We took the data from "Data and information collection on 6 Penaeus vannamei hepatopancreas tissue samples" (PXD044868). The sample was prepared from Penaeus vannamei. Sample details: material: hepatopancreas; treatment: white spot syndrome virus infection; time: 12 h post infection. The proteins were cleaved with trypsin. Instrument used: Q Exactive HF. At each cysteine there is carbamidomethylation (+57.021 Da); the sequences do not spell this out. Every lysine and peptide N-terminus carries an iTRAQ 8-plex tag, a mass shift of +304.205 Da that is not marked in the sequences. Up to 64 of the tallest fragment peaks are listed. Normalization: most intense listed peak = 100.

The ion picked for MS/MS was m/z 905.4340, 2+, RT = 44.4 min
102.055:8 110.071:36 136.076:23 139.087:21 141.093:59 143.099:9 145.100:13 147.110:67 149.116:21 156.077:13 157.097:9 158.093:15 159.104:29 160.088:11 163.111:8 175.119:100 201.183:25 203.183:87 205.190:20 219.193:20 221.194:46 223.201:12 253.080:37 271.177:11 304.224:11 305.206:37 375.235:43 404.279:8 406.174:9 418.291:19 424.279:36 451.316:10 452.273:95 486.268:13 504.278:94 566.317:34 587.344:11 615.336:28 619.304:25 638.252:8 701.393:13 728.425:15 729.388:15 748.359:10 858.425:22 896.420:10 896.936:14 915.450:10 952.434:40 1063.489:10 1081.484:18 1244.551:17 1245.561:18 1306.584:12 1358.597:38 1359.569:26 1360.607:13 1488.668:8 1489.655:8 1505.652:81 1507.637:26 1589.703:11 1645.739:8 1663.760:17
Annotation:
175.119: y1 +R
375.235: y3 +SL
504.278: y4 +E
619.304: y5 +D
748.359: y6 +E
952.434: y8 +GF
1081.484: y9 +E
1244.551: y10 +Y
1358.597: y11 +N
452.273: b1 +F
566.317: b2 +N
729.388: b3 +Y
858.425: b4 +E
915.450: b5 +G
1306.584: b8 +FED
158.093: y1-NH3
271.177: y2-NH3
486.268: y4-H2O
1505.652: b10-NH3
424.279: a1
701.393: a3
896.420: parent-H2O^2
102.055: Imm-E
136.076: Imm-Y
1245.561: y10 iso1
Possible sequences:
  FNYEGFEDESLR (confidence 0.99)
Modified residues: only the fixed ones
Calculated monoisotopic mass: 1808.8524 Da
Explained intensity: 49%
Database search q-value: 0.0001
Source protein: Angiotensin-converting enzyme (C7M84_021340, A0A3R7QZR9)
Protein positions: 53-64
Observed mass: 1808.853 Da
Peptide ends: one end was not made by the enzyme
Order not fixed by the main ion series: S10-L11